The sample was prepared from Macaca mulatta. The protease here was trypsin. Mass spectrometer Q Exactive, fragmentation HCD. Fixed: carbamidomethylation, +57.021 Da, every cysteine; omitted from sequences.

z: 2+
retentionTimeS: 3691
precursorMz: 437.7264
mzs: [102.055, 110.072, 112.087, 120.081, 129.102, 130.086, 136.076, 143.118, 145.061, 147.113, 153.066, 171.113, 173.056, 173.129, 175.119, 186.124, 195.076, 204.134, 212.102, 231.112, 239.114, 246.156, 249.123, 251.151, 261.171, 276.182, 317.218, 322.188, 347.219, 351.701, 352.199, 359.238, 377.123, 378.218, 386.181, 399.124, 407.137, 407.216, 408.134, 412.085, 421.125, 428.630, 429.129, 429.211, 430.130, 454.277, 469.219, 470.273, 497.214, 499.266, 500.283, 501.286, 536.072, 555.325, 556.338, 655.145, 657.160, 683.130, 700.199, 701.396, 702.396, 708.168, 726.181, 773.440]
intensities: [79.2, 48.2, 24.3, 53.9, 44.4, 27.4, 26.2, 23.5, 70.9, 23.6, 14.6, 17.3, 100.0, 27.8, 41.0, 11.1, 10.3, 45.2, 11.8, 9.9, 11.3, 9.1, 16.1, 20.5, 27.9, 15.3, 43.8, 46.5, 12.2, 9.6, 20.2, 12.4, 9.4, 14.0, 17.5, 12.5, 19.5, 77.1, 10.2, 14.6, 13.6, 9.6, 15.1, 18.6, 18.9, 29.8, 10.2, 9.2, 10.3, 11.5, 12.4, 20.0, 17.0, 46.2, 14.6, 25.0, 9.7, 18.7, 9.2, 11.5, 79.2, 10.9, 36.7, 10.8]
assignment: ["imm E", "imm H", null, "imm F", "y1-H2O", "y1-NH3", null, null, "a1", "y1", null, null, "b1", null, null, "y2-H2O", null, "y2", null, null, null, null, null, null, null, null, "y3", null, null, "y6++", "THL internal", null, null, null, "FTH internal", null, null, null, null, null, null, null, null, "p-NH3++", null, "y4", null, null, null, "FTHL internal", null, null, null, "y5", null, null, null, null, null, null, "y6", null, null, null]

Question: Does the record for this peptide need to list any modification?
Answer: Yes. On the peptide: carbamylation on the N-terminus.

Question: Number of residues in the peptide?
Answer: The peptide has 7 residues.

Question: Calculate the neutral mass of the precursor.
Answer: 873.438 Da. Working: subtract the proton mass 1.00728 from the m/z, then multiply by 2.

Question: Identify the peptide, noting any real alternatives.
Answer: [+43.0058]-EFTHLGK
ID confidence: 0.90

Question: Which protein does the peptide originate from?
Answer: Vitamin D-binding protein (GC, F6WR51), residues 47 to 53.